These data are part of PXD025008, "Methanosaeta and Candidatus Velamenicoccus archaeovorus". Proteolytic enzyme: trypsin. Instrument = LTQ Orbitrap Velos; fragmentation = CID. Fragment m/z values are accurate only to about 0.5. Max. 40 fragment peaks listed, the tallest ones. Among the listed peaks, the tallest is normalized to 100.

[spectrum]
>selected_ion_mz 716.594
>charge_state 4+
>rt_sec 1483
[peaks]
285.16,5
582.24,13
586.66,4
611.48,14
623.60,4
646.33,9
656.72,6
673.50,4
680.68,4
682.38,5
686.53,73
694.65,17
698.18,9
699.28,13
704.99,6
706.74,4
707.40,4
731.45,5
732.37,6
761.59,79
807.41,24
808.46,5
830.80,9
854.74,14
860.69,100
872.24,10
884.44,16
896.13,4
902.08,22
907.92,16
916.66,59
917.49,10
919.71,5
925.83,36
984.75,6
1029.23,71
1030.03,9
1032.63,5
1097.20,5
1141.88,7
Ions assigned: 285.16 = b4 | 582.24 = b7 | 611.48 = y17(3+) | 646.33 = y12(2+) | 686.53 = y19(3+) | 761.59 = y21(3+) | 807.41 = b9 | 808.46 = b9 iso1 | 854.74 = y24-H2O(3+) or y24-NH3(3+) | 860.69 = y24(3+) | 884.44 = y25(3+) | 902.08 = b26(3+) or y26-H2O(3+) | 916.66 = y17(2+) | 1029.23 = y19(2+) | 1032.63 = b11 | 1141.88 = y21(2+)
Candidate sequences:
#1 AAAAPAEPQPQPQEDAKEKTPETTSEAA	90%
Theoretical neutral mass: 2862.3519 Da | Explained intensity: 72% | Backbone bonds with an ion: 6 of 27 | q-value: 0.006